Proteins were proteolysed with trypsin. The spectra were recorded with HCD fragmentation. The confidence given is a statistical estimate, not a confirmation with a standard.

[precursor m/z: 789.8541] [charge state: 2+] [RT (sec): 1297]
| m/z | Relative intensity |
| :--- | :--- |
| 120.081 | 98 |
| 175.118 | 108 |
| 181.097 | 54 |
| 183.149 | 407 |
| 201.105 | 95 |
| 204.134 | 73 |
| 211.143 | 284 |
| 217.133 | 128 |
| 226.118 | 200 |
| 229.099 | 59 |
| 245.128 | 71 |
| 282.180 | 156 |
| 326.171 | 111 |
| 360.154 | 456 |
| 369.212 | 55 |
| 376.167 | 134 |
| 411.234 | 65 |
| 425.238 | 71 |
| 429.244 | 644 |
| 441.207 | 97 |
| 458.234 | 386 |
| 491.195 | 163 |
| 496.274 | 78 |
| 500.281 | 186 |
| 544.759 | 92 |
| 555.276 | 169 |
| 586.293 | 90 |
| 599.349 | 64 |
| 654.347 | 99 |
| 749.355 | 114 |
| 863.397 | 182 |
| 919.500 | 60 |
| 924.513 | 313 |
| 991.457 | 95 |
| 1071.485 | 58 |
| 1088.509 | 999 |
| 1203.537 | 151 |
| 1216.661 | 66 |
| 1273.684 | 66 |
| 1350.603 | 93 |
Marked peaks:
| m/z | ion |
|---|---|
| 120.081 | Imm-F |
| 175.118 | y1+ |
| 201.105 | a2+ |
| 217.133 | internal-PF-CO |
| 226.118 | internal-PQ |
| 229.099 | b2+ |
| 245.128 | internal-PF |
| 360.154 | internal-PFD |
| 376.167 | b3+ |
| 441.207 | y4-NH3+ |
| 458.234 | y4+ |
| 491.195 | b4+ |
| 544.759 | y9++ |
| 586.293 | y5+ |
| 749.355 | y6+ |
| 863.397 | y7+ |
| 991.457 | y8+ |
| 1071.485 | y9-NH3+ |
| 1088.509 | y9+ |
| 1203.537 | y10+ |
| 1350.603 | y11+ |
Interpretation: MPFDPQNYQPGER 99%
Mods: none
Molecular formula: C69H99N19O22S
Theoretical neutral mass: 1577.6933 Da
Share of listed intensity explained: 56%
Bond coverage: 9 of 12
Residues the ladder does not order: M1-P2, P10-E12